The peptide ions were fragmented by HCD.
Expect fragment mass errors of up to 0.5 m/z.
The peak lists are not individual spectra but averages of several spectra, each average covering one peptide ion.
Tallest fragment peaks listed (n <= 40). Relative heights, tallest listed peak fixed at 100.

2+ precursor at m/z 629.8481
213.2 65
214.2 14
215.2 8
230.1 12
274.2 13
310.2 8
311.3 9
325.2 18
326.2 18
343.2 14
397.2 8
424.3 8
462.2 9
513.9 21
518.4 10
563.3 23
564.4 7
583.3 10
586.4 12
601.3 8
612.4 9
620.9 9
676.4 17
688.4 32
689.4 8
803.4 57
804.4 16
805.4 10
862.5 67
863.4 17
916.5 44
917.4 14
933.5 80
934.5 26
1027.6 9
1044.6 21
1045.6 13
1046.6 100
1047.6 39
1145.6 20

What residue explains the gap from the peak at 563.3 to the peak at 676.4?
Gap 113.1: leucine or isoleucine (L/I), residue mass 113.1.

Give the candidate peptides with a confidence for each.
  IVIAGEITEADK | 0.99

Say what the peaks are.
y10 = 1046.6 | y9 = 933.5 | y8 = 862.5 | b2 = 213.2 | y10 13C = 1047.6 | y9 13C = 934.5 | y5 = 563.3 | y11 = 1145.6 | b3 = 326.2 | y6 = 676.4 | y8 13C = 863.4 | b6 = 583.3 | y4 = 462.2 | p-H2O 2+ = 620.9 | b4 = 397.2